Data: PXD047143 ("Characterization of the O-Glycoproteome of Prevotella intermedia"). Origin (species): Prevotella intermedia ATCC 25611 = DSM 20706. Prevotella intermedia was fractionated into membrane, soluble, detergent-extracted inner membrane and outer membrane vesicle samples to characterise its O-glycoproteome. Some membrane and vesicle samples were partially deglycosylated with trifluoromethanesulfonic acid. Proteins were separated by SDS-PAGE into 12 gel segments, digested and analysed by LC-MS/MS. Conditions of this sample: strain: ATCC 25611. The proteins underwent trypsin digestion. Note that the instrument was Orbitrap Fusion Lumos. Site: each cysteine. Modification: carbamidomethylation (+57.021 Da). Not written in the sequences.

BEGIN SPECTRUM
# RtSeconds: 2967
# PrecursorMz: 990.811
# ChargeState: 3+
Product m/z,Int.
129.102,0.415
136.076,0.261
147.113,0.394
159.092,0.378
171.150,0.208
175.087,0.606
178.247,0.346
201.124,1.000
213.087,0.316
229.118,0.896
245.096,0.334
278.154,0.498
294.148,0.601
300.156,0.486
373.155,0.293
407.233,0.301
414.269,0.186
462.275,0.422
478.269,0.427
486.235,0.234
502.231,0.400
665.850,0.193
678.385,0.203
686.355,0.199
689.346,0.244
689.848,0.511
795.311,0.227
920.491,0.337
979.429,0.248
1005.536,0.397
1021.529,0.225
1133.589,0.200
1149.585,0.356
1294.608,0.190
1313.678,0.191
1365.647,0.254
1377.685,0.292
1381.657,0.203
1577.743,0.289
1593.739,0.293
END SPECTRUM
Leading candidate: DLAWIALHGPM[Dioxidation]GSPDPMQTNQSIAIM[Oxidation]K
Confidence: 80%
Close rivals: other, probability 20%
Precursor neutral mass: 2969.411 Da
Identified fragments: y1-H2O = 129.102 | y1 = 147.113 | immonium W = 159.092 | a2 = 201.124 | int PD = 213.087 | b2 = 229.118 | y2 = 294.148 | b3 = 300.156 | y3 = 407.233 | y4-CH4SO = 414.269 | y4 = 478.269 | b4 = 486.235 | y6 = 678.385 | y12++ = 689.346 | b8 = 920.491 | y9 = 1021.529 | y10 = 1149.585 | y12 = 1377.685 | b13 = 1381.657 | b15 = 1593.739